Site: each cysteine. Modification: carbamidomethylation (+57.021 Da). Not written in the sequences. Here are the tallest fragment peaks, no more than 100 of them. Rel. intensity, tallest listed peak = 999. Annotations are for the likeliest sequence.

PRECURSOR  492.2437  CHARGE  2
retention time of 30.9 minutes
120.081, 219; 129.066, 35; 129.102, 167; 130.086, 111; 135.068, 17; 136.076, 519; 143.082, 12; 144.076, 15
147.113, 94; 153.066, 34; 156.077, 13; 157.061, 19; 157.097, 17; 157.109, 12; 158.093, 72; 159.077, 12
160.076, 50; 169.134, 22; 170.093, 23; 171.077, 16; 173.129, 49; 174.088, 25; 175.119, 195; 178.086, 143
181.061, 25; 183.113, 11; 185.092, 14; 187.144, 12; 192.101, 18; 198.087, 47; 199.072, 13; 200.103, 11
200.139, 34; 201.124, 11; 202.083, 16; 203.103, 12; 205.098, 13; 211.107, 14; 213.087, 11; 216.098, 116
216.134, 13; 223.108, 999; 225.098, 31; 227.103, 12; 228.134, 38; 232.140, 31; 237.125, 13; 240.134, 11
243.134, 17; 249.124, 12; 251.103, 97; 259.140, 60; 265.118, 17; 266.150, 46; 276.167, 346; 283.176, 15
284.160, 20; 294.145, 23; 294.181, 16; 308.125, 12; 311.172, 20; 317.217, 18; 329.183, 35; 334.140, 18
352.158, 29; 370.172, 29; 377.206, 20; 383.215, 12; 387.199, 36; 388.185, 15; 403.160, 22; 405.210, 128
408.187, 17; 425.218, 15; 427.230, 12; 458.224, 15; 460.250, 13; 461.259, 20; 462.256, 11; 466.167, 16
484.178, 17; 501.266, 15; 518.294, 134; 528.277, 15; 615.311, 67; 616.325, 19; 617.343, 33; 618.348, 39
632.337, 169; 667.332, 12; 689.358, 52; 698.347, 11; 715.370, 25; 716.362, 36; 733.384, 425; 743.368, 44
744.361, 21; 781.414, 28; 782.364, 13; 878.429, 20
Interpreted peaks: 223.11 is a2; 136.08 is imm. Y; 733.38 is y6; 276.17 is y2; 175.12 is y1; 632.34 is y5; 518.29 is y4; 405.21 is y3; 216.10 is int. TN; 251.10 is b2; 158.09 is y1-NH3; 615.31 is y5-NH3; 259.14 is y2-NH3; 198.09 is int. TN-H2O; 228.13 is int. NL; 716.36 is y6-NH3; 387.20 is y3-H2O; 329.18 is int. TNL; 200.14 is int. NL-CO; 715.37 is y6-H2O; 311.17 is int. TNL-H2O; 878.43 is y7-H2O; 334.14 is b3-H2O; 243.13 is int. LE; 265.12 is int. YT; 501.27 is y4-NH3; 388.19 is y3-NH3; 458.22 is int. TNLE; 237.13 is int. YT-CO; 157.11 is y1-H2O
Suggested sequence: SYTNLETR
Estimated probability: 0.99
Other candidates: -
Modified residues: none; Molecular formula: C41H66N12O16; Precursor error: +0.9 ppm; Explained intensity: 65%; Bonds covered: 6 of 7; Protein: Tex protein, putative (TDE_1012, Q73NY8); Species: Treponema denticola; Observed mass: 982.473 Da; Residues the ladder does not order: S1-Y2

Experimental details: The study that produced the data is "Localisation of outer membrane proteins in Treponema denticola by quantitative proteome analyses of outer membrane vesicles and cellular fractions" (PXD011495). The sample was prepared from Treponema denticola ATCC 35405. Recorded for this sample: strain: ATCC 35405. enzyme=trypsin. Spectra were acquired by HCD fragmentation; the instrument was Q Exactive.